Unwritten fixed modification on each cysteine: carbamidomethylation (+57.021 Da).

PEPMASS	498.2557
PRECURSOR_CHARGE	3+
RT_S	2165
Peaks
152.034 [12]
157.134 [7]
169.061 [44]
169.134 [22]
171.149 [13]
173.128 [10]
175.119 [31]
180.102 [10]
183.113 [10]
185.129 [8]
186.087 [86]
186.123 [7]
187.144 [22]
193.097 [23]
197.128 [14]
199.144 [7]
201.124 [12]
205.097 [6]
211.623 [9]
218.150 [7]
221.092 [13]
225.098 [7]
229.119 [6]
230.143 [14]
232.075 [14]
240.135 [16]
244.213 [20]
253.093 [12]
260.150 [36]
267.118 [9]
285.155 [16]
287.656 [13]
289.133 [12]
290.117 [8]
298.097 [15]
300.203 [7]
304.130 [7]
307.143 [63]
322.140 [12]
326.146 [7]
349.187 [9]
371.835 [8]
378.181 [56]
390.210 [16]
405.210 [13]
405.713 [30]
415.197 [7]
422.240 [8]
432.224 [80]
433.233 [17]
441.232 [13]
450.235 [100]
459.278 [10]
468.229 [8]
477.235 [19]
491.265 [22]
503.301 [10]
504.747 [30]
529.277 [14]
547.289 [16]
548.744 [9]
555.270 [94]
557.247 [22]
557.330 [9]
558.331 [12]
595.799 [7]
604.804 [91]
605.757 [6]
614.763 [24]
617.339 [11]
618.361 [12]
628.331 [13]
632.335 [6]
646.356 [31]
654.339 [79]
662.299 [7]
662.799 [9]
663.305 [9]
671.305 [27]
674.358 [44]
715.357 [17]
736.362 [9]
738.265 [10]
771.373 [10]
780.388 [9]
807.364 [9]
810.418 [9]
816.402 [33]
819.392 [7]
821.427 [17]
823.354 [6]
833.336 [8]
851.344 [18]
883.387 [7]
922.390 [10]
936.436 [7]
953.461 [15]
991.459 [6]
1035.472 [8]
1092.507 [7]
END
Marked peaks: 175.119 is y1+ | 459.278 is y3+ | 230.143 is y3++ | 287.656 is y4++ | 504.747 is y8++ | 555.270 is y9++ | 604.804 is y10++ | 654.339 is y11++ | 186.087 is b2+ | 285.155 is b3+ | 771.373 is y6-NH3+ | 991.459 is y8-NH3+ | 1092.507 is y9-NH3+ | 595.799 is y10-H2O++ | 169.061 is b2-NH3+ | 304.130 is int(TGY-H2O) | 322.140 is int(TGY)
Best match: GQVVTGYVDDQRR
P(correct): 0.99
PTMs: none
Chemical formula: C62H101N21O22
Precursor error: +1.5 ppm
Share of listed intensity explained: 29%
Bond coverage: 7 of 12
Protein's organism: Entamoeba histolytica
Precursor neutral mass: 1491.745 Da
Order not shown by the fragments: G1-Q2, G6-D9, Q11-R12
Looks chimeric with: KGYTPVLDCHTSHIACK (4+), giving 186.123 is b2+ | 307.143 is y2+ | 349.187 is b3+ | 378.181 is y3+ | 450.235 is b4+ | 491.265 is y4+ | 547.289 is b5+ | 646.356 is b6+ | 715.357 is y6+ | 816.402 is y7+ | 953.461 is y8+

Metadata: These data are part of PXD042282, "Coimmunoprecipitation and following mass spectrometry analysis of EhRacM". The biological material was derived from Entamoeba histolytica HM-1:IMSS. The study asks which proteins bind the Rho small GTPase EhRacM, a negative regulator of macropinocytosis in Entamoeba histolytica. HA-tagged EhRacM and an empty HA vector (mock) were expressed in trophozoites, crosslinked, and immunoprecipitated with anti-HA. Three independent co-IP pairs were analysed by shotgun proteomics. Sample details: strain: HM-1:IMSS; material: trophozoites; genotype: empty vector (pEhEx-HA mock); treatment: DSP crosslinking; medium: BIS medium; extract: anti-HA co-immunoprecipitation eluate. Peptides were generated by digestion with trypsin. Spectra from Orbitrap Fusion Lumos.